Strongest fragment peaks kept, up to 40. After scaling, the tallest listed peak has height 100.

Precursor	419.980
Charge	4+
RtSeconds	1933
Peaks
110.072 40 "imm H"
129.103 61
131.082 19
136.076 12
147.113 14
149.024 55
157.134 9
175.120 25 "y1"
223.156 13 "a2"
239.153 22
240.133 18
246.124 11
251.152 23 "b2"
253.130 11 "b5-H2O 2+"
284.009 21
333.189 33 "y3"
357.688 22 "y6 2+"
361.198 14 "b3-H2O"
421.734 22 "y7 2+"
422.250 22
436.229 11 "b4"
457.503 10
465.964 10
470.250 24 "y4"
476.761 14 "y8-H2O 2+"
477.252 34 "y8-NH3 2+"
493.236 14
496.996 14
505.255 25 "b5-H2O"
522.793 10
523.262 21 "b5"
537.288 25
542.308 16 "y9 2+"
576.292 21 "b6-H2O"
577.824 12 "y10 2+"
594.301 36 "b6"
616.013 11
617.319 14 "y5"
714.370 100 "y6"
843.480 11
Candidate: HLQGSALQKPFHASR
Conf.: secure, 99%
Other possibilities: none
PTMs: none; Chemical formula: C74H117N25O20; Source protein: Coiled-coil domain-containing protein 22 (CCDC22, O60826); Position in protein: 154-168; Organism: Homo sapiens; Stretches of unproven order: H1-L2, Q3-G4, L7-Q8, A13-S14

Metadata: The sample comes from Homo sapiens. Fragmentation type: HCD.